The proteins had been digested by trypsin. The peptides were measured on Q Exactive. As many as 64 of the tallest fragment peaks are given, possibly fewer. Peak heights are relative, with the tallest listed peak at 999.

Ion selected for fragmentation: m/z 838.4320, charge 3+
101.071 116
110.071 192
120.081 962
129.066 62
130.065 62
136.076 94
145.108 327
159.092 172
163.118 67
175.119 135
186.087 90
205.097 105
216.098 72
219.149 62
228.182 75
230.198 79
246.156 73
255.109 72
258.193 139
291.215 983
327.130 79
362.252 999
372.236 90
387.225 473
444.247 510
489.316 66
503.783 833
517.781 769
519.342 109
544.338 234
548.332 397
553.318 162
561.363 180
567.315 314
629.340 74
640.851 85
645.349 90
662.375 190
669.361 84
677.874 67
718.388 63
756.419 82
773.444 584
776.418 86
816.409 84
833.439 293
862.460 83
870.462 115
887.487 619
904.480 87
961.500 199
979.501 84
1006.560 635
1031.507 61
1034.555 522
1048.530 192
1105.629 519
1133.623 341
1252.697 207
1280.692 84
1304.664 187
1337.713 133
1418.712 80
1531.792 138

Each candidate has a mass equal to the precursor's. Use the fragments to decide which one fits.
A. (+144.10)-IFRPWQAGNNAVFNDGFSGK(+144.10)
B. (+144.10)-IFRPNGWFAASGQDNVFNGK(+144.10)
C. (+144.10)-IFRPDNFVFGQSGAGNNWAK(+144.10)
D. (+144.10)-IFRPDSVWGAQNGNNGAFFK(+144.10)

Answer: C
Count the b and y ions that match: 3 for A, 3 for B, 23 for C and 5 for D.

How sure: 99%
Peak assignments:
| m/z | ion |
|---|---|
| 101.07 | imm. Q |
| 120.08 | imm. F |
| 129.07 | int. GA |
| 145.11 | intact tag |
| 159.09 | imm. W |
| 186.09 | int. GQ |
| 205.10 | int. FG |
| 216.10 | int. QS |
| 230.20 | a_1 |
| 258.19 | b_1 |
| 291.22 | y_1 |
| 327.13 | int. PDN |
| 362.25 | y_2 |
| 387.23 | b_5 2+ |
| 444.25 | b_6 2+ |
| 517.78 | b_7 2+ |
| 544.34 | b_3-NH3 |
| 548.33 | y_3 |
| 561.36 | b_3 |
| 567.32 | b_8 2+ |
| 640.85 | b_9 2+ |
| 645.35 | y_4-NH3 |
| 662.38 | y_4 |
| 669.36 | b_10 2+ |
| 756.42 | b_5-NH3 |
| 773.44 | b_5 |
| 776.42 | y_5 |
| 816.41 | y_6-NH3 |
| 833.44 | y_6 |
| 870.46 | b_6-NH3 |
| 887.49 | b_6 |
| 904.48 | y_7 |
| 961.50 | y_8 |
| 1006.56 | a_7 |
| 1031.51 | y_9-NH3 |
| 1034.56 | b_7 |
| 1048.53 | y_9 |
| 1105.63 | a_8 |
| 1133.62 | b_8 |
| 1252.70 | a_9 |
| 1280.69 | b_9 |
| 1337.71 | b_10 |